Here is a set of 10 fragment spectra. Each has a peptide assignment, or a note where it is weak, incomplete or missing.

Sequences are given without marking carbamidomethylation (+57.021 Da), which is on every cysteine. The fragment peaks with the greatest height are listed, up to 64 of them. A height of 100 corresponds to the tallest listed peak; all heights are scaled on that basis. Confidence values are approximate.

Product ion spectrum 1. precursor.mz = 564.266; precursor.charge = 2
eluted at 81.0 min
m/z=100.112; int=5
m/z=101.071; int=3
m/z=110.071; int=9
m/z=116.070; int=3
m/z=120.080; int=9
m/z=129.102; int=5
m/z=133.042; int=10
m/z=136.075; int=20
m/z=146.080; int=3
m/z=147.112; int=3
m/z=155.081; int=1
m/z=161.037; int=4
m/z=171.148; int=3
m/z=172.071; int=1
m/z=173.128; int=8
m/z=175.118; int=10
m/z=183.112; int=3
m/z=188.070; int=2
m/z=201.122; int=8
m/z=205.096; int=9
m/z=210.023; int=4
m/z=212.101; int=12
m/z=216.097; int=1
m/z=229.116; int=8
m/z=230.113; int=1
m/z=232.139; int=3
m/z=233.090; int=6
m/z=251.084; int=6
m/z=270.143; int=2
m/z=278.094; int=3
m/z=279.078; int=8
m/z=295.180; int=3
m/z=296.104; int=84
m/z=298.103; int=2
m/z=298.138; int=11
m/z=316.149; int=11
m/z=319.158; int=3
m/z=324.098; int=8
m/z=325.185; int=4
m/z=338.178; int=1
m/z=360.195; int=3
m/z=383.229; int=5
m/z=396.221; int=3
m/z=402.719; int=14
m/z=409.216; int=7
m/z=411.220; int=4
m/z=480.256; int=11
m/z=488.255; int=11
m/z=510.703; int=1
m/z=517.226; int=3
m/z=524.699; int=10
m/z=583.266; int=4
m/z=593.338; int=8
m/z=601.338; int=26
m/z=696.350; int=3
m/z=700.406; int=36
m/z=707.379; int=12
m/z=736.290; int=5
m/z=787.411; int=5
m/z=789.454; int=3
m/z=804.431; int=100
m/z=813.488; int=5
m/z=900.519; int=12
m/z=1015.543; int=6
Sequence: CYPNLAAYR, high, 99%
Chemical formula: C50H74N14O14S
Intensity explained: 52%
Peak annotations:
175.118: y1
338.178: y2
409.216: y3
480.256: y4
593.338: y5
707.379: y6
804.431: y7
402.719: y7(2+)
324.098: b2
787.411: y7-NH3
133.042: a1
296.104: a2
212.101: internal-PN
325.185: internal-PNL
396.221: internal-PNLA
136.075: imm Y

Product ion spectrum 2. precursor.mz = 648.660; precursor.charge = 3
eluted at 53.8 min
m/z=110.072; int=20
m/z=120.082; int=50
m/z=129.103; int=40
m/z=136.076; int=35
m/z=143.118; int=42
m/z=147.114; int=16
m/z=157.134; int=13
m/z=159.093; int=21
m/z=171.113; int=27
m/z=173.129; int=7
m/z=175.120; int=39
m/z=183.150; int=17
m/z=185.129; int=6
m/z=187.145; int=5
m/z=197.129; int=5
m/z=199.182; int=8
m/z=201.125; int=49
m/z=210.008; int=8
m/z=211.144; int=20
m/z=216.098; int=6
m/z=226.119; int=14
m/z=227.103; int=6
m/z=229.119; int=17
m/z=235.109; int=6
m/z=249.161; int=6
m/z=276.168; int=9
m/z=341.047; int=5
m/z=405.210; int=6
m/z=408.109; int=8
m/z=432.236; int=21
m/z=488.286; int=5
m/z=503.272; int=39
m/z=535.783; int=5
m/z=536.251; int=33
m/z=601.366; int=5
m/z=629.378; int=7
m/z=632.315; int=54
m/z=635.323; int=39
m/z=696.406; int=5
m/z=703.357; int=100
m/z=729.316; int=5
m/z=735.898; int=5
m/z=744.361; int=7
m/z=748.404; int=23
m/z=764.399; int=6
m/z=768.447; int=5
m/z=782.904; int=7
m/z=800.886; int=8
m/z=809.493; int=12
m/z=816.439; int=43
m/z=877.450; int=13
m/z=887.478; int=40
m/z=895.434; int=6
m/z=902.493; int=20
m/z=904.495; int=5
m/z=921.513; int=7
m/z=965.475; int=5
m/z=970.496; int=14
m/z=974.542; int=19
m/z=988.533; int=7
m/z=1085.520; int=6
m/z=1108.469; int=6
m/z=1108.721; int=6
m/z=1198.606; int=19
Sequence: [Acetyl]-KQCQQLQTAIAEAEQR, low, 45%; other, low, 55%
Peak annotations:
175.120: y1
171.113: b1
970.496: y9-H2O
143.118: a1

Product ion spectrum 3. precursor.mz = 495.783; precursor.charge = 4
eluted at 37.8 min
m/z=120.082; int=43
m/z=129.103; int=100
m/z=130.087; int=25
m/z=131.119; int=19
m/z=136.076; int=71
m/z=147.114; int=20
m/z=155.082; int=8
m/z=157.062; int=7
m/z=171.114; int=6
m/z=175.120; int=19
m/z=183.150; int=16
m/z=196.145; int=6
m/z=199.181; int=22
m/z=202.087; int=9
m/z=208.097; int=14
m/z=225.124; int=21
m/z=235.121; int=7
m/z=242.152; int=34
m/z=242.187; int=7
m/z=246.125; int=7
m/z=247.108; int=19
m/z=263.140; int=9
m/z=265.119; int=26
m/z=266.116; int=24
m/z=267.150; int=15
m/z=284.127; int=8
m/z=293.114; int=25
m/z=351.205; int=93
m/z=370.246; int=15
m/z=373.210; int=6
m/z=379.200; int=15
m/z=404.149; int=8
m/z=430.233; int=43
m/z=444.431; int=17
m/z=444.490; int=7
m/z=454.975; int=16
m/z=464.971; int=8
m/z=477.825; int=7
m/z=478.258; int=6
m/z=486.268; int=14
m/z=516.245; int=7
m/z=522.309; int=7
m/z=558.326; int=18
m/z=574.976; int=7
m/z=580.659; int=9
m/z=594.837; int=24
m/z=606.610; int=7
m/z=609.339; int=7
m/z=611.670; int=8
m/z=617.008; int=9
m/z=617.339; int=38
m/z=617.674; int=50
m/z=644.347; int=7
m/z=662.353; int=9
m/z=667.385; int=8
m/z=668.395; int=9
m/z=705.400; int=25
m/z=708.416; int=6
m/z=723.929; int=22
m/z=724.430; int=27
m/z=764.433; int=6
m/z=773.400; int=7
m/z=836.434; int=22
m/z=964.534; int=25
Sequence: IQYEIKQIKMFKGPEK, high, 99%
Chemical formula: C92H150N22O24S
Intensity explained: 49%
Peak annotations:
147.114: y1
373.210: y3
430.233: y4
558.326: y5
705.400: y6
836.434: y7
964.534: y8
667.385: y11(2+)
723.929: y12(2+)
242.152: b2
129.103: y1-H2O
130.087: y1-NH3
594.837: y10-NH3(2+)
225.124: b2-NH3
516.245: b4-H2O
266.116: internal-GPE-H2O
284.127: internal-GPE
370.246: internal-IKQ
120.082: imm F
136.076: imm Y
724.430: y12(2+) iso1

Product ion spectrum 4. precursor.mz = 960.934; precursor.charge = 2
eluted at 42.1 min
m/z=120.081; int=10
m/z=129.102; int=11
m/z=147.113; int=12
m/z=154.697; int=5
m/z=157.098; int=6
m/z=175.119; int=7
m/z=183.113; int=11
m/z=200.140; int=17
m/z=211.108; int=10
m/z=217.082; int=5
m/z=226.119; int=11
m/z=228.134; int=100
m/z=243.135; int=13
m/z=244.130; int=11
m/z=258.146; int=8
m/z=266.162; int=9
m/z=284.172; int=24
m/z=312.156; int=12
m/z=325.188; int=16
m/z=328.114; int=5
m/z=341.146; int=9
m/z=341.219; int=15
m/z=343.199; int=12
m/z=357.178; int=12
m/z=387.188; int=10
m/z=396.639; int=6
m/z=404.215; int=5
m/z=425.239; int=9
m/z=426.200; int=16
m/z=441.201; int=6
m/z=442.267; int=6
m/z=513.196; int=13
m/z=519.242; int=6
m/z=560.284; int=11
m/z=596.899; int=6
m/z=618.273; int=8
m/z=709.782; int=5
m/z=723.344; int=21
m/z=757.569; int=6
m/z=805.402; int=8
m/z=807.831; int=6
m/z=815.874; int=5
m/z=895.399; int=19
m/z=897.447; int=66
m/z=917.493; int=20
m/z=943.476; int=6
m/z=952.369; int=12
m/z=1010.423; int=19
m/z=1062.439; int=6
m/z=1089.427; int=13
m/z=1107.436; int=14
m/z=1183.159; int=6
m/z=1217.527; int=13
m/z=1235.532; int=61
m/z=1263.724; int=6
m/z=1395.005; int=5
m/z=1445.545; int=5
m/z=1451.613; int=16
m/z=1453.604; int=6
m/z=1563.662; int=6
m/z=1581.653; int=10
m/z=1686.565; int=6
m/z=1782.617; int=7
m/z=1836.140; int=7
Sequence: INLESEPQDGN[Deamidated]YFEHK, high, 99%
Chemical formula: C84H121N21O31
Intensity explained: 53%
Peak annotations:
147.113: y1
284.172: y2
560.284: y4
723.344: y5
895.399: y7
1010.423: y8
1235.532: y10
618.273: y10(2+)
1451.613: y12
228.134: b2
341.219: b3
129.102: y1-H2O
266.162: y2-H2O
1217.527: y10-H2O
211.108: b2-NH3
200.140: a2
217.082: internal-ES
226.119: internal-PQ
243.135: internal-LE
341.146: internal-PQD
357.178: internal-NLE
513.196: internal-PQDGN[Deamidated]
120.081: imm F

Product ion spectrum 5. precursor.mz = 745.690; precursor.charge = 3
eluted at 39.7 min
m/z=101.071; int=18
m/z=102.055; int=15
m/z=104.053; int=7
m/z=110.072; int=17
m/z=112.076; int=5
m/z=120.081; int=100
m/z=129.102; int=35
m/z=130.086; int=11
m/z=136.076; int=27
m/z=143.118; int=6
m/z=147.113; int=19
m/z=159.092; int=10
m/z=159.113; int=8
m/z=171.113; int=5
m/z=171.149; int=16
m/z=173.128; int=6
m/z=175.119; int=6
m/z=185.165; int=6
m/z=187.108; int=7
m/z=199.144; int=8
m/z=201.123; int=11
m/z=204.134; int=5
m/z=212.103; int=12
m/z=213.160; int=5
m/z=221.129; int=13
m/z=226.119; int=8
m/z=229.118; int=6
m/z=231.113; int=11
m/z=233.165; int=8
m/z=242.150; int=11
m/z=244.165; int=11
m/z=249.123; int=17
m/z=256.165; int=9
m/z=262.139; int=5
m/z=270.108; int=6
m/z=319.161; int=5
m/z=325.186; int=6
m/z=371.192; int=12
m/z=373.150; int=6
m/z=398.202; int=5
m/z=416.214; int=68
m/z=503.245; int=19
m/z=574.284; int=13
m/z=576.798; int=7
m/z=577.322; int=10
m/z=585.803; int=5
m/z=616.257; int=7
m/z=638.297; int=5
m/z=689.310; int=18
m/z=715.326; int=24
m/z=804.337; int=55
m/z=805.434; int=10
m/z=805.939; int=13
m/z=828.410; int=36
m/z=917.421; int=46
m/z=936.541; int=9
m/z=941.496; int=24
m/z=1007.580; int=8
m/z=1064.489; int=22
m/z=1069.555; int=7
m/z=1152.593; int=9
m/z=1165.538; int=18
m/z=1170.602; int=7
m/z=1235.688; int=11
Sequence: DKDQEVLLQTFLDDASPGDK picked at isotope +1, fairly high, 90%
Chemical formula: C96H152N24O37
Intensity explained: 73%
Peak annotations:
147.113: y1
262.139: y2
319.161: y3
416.214: y4
503.245: y5
574.284: y6
689.310: y7
804.337: y8
917.421: y9
1064.489: y10
1165.538: y11
616.257: b5
715.326: b6
828.410: b7
941.496: b8
1069.555: b9
1170.602: b10
585.803: b10(2+)
129.102: y1-H2O
130.086: y1-NH3
398.202: y4-H2O
638.297: y12-H2O(2+)
226.119: b2-H2O
1152.593: b10-H2O
576.798: b10-H2O(2+)
185.165: internal-VL-CO
201.123: internal-EV-CO
213.160: internal-VL
221.129: internal-TF-CO
229.118: internal-EV
231.113: internal-TF-H2O
242.150: internal-LQ
249.123: internal-TF
270.108: internal-PGD
101.071: imm Q
102.055: imm E
120.081: imm F

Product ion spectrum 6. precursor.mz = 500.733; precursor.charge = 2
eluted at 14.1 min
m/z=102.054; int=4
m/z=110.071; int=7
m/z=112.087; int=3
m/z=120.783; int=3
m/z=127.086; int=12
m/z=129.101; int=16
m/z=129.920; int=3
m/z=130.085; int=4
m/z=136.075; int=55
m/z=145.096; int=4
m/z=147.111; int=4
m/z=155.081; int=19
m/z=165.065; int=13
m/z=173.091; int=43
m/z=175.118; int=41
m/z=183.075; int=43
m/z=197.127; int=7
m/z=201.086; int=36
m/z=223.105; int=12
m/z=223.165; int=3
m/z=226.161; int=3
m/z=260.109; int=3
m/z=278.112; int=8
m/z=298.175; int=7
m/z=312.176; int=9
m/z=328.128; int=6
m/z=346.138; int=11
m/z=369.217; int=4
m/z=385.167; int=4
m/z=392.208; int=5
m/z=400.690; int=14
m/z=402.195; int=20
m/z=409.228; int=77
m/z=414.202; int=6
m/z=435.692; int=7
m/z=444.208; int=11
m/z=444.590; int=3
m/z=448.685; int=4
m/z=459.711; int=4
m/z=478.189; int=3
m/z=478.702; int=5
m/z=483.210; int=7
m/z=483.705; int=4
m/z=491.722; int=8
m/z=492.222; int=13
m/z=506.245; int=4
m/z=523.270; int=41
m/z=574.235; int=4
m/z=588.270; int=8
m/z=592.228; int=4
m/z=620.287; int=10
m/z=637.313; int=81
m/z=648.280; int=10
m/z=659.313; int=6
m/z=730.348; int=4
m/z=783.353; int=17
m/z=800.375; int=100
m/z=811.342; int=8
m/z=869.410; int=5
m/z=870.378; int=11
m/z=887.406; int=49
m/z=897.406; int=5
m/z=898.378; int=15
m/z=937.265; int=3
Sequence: [Acetyl]-ASYNNPHR, high, 99%
Chemical formula: C42H61N15O14
Intensity explained: 73%
Peak annotations:
175.118: y1
312.176: y2
409.228: y3
523.270: y4
637.313: y5
800.375: y6
400.690: y6(2+)
887.406: y7
444.208: y7(2+)
201.086: b2
478.189: b4
592.228: b5
506.245: y4-NH3
620.287: y5-NH3
783.353: y6-NH3
870.378: y7-NH3
435.692: y7-NH3(2+)
183.075: b2-H2O
346.138: b3-H2O
173.091: a2
491.722: precursor-H2O(2+)
492.222: precursor-NH3(2+)
278.112: internal-YN
110.071: imm H
112.087: imm R-NH3
136.075: imm Y

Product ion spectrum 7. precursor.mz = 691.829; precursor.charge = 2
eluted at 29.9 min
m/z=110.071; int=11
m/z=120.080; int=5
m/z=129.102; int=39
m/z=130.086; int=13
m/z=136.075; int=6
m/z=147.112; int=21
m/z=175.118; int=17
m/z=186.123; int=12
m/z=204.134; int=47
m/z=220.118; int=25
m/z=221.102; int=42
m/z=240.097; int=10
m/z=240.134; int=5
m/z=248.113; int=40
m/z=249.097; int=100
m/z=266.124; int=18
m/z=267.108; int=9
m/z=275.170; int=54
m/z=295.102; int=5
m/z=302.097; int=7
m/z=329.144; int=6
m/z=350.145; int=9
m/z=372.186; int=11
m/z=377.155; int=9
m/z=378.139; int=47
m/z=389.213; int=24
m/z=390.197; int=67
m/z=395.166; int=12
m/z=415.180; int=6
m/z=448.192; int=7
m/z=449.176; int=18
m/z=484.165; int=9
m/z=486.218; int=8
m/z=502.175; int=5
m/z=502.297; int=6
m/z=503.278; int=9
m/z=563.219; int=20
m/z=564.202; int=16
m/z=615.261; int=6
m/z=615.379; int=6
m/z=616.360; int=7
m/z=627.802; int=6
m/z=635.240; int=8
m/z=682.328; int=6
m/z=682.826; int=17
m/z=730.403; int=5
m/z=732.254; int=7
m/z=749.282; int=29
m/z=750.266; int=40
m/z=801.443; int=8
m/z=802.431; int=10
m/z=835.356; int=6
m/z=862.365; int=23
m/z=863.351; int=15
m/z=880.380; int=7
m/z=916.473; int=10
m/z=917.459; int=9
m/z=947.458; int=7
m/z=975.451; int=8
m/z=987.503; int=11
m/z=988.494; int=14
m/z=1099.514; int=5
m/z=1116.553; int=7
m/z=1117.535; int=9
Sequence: QHEADADLIN[Deamidated]AGK, fairly high, 90%; QHEADADLINAGK picked at isotope +1, very low, 10%
Chemical formula: C57H91N17O23
Intensity explained: 76%
Peak annotations, assuming the first:
147.112: y1
204.134: y2
275.170: y3
390.197: y4
503.278: y5
616.360: y6
802.431: y8
917.459: y9
988.494: y10
1117.535: y11
627.802: y12(2+)
266.124: b2
395.166: b3
880.380: b8
129.102: y1-H2O
130.086: y1-NH3
186.123: y2-H2O
372.186: y4-H2O
1099.514: y11-H2O
248.113: b2-H2O
249.097: b2-NH3
377.155: b3-H2O
378.139: b3-NH3
448.192: b4-H2O
449.176: b4-NH3
563.219: b5-H2O
564.202: b5-NH3
635.240: b6-NH3
749.282: b7-H2O
750.266: b7-NH3
862.365: b8-H2O
863.351: b8-NH3
975.451: b9-H2O
682.826: precursor-H2O(2+)
267.108: internal-HE
302.097: internal-DAD
415.180: internal-DADL
110.071: imm H

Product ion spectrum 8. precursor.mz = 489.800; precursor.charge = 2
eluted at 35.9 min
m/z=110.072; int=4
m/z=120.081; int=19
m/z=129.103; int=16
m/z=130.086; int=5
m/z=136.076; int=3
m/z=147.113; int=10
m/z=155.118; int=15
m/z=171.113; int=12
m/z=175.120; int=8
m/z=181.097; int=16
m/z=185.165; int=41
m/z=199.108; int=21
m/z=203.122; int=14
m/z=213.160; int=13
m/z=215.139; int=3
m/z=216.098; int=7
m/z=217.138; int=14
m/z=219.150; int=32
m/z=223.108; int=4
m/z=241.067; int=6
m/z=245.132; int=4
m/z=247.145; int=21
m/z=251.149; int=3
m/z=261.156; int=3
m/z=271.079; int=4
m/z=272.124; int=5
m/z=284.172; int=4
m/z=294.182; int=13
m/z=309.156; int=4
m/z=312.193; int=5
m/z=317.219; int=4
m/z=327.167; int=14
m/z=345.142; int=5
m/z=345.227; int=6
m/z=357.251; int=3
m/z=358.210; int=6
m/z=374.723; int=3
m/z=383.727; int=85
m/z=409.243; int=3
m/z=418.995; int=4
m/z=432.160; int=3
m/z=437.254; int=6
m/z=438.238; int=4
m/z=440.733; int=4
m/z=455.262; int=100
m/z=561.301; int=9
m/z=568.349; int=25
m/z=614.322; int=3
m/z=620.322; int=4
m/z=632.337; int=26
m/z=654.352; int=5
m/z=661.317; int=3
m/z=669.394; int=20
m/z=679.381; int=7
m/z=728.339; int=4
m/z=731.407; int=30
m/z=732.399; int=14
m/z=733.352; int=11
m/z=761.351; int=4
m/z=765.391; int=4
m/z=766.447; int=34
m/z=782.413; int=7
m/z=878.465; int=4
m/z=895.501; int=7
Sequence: LVPTIPPNK, fairly high, 90%
Chemical formula: C46H79N11O12
Intensity explained: 56%
Peak annotations:
147.113: y1
261.156: y2
358.210: y3
455.262: y4
568.349: y5
669.394: y6
766.447: y7
383.727: y7(2+)
213.160: b2
129.103: y1-H2O
130.086: y1-NH3
437.254: y4-H2O
438.238: y4-NH3
374.723: y7-H2O(2+)
185.165: a2
171.113: internal-PT-CO
181.097: internal-PT-H2O
199.108: internal-PT
215.139: internal-TI
294.182: internal-PTI-H2O
309.156: internal-PPN
312.193: internal-PTI
409.243: internal-PTIP

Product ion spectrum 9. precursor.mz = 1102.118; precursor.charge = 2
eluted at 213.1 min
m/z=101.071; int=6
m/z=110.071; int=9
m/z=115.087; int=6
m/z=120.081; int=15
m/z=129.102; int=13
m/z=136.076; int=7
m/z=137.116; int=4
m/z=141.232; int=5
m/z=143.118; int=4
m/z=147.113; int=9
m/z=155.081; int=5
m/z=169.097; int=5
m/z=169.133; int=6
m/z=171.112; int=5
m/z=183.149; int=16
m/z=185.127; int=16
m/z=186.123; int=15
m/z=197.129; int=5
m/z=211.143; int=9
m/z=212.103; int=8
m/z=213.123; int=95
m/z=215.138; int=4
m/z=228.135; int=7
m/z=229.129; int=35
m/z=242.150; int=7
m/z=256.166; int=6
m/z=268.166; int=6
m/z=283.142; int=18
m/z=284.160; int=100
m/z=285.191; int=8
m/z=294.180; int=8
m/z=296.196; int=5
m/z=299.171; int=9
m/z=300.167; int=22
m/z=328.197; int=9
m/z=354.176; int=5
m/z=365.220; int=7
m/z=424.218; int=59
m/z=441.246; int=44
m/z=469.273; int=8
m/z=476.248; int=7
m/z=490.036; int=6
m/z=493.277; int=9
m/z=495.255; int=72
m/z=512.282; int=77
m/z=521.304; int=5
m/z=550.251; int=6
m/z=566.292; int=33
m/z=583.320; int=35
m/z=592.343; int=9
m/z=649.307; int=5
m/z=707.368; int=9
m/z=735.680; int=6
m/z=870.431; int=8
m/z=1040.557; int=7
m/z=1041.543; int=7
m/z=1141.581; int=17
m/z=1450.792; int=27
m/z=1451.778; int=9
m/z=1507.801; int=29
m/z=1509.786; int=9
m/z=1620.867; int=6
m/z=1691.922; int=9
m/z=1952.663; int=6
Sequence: [Carbamyl]-AVARAALGPLVTGLYDVQAFK, high, 99%
Chemical formula: C101H163N27O28
Intensity explained: 26%
Peak annotations:
147.113: y1
294.180: y2
365.220: y3
493.277: y4
592.343: y5
707.368: y6
870.431: y7
1040.557: y9
1141.581: y10
1450.792: y13
1507.801: y14
1691.922: y16
583.320: b6
129.102: y1-H2O
476.248: y4-NH3
186.123: a2
242.150: internal-ALG
256.166: internal-AAL
268.166: internal-LGP
299.171: internal-VQA
101.071: imm Q
120.081: imm F
136.076: imm Y

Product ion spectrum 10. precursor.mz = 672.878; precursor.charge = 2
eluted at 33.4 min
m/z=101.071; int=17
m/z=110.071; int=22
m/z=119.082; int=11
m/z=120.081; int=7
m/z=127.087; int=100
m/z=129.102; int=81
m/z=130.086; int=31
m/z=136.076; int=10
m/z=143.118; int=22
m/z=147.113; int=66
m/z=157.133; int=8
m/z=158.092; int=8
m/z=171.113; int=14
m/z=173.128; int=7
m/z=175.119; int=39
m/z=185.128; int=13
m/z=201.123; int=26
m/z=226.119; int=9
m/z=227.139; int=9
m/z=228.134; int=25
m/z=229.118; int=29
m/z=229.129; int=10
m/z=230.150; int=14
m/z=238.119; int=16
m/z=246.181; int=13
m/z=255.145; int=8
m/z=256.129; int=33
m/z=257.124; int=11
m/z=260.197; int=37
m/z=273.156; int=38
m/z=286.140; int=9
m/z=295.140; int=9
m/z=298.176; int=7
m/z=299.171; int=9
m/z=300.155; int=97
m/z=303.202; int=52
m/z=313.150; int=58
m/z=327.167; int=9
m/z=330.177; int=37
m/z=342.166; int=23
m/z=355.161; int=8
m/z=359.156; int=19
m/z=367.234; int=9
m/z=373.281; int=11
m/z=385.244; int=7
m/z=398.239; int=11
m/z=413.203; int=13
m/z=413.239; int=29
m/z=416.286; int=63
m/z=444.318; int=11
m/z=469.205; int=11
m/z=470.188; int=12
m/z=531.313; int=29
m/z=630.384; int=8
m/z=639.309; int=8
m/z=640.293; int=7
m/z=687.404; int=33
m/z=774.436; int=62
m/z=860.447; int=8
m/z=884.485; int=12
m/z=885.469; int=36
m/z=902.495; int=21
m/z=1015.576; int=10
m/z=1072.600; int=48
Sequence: [Carbamyl]-TKGLQSGVDIGVK, high, 98%
Chemical formula: C57H101N17O20
Intensity explained: 58%
Peak annotations:
147.113: y1
246.181: y2
303.202: y3
416.286: y4
531.313: y5
630.384: y6
687.404: y7
774.436: y8
902.495: y9
1015.576: y10
1072.600: y11
273.156: b2
330.177: b3
129.102: y1-H2O
130.086: y1-NH3
884.485: y9-H2O
885.469: y9-NH3
255.145: b2-H2O
256.129: b2-NH3
313.150: b3-NH3
143.118: internal-GL-CO
171.113: internal-GL
201.123: internal-DI-CO
229.118: internal-DI
286.140: internal-DIG
299.171: internal-GLQ
359.156: internal-SGVD
101.071: imm Q

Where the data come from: The sample material stems from Homo sapiens. Protease for the digest: trypsin. Fragmentation type: HCD.